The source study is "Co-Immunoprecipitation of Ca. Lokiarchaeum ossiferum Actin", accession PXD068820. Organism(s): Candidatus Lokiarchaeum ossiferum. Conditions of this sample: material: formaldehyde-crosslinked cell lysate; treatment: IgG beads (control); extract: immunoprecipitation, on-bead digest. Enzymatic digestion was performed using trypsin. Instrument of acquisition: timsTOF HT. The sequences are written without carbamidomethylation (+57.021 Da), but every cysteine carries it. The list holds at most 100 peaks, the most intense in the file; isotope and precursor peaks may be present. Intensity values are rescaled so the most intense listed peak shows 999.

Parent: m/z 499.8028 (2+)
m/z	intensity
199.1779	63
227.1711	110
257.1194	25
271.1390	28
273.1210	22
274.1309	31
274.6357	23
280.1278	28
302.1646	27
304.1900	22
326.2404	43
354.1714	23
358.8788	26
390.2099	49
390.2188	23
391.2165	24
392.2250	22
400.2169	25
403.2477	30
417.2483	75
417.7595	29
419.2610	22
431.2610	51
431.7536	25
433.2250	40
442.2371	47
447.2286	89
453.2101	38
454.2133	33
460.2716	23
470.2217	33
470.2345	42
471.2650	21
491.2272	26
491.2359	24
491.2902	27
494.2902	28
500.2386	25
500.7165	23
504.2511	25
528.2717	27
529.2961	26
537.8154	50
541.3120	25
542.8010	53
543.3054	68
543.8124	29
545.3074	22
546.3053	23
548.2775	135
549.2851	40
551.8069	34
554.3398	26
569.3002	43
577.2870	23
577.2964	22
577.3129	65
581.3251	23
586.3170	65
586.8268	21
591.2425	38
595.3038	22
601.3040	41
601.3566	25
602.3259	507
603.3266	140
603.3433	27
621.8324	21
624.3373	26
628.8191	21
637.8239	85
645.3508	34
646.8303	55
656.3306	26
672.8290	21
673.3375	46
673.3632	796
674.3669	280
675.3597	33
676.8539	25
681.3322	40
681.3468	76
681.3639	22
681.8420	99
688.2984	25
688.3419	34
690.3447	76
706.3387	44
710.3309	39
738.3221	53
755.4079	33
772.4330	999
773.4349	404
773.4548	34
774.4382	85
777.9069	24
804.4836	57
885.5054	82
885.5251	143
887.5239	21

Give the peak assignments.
{"417.2483": "y_5", "545.3074": "y_6 +Q", "602.3259": "y_7 +G", "673.3632": "y_8 +A", "772.4330": "y_9 +V", "885.5054": "y_10 +L", "227.1711": "b_2 +IL", "326.2404": "b_3 +V", "400.2169": "y_5-NH3", "528.2717": "y_6-NH3", "656.3306": "y_8-NH3", "755.4079": "y_9-NH3", "199.1779": "a_2", "491.2902": "precursor-NH3++", "271.1390": "GGVG internal", "603.3266": "y_7 M+1", "674.3669": "y_8 M+1", "773.4349": "y_9 M+1", "774.4382": "y_9 M+2"}

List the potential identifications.
1. ILVAGQGGVGK, 0.99

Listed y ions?
y5, y6, y7, y8, y9 and y10.

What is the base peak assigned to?
For m/z 772.4330, the assignment is y_9: the last 9 residues (VAGQGGVGK), charge 1+.